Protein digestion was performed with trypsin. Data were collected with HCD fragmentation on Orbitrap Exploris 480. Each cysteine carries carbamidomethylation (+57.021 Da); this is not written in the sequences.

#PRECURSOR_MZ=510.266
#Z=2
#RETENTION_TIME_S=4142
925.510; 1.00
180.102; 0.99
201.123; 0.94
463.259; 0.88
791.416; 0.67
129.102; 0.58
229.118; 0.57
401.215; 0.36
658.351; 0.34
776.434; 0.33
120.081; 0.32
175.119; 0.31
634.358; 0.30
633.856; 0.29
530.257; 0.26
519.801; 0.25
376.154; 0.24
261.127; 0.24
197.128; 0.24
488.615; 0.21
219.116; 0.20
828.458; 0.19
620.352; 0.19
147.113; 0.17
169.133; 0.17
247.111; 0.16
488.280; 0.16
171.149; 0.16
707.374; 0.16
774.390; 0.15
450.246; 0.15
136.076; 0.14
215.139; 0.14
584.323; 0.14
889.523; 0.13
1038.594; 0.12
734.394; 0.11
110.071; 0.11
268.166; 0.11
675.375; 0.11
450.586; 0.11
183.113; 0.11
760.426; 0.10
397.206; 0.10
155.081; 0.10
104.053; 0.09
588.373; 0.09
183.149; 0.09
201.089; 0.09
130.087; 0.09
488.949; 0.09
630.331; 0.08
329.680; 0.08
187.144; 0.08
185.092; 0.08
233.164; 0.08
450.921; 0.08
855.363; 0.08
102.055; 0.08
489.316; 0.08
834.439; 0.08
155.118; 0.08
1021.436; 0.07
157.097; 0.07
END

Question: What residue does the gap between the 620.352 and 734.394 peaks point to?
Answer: Gap 114.042: asparagine (N), residue mass 114.043.

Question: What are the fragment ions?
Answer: 175.119 = y1 +R, 450.246 = y3 +FQ, 620.352 = y5 +GL, 734.394 = y6 +N, 791.416 = y7 +G, 229.118 = b2 +DL, 774.390 = y7-NH3, 201.123 = a2, 120.081 = immonium F

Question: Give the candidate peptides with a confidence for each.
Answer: DLGNGLFQR
Chance of being right: 0.99
Further peaks fit a co-eluting peptide: IM(ox)VELPGIKEPER/3 at m/z 509.61, with 261.127 = b2, 401.215 = y3, 530.257 = y4, 658.351 = y5, 828.458 = y7, 925.510 = y8, 1038.594 = y9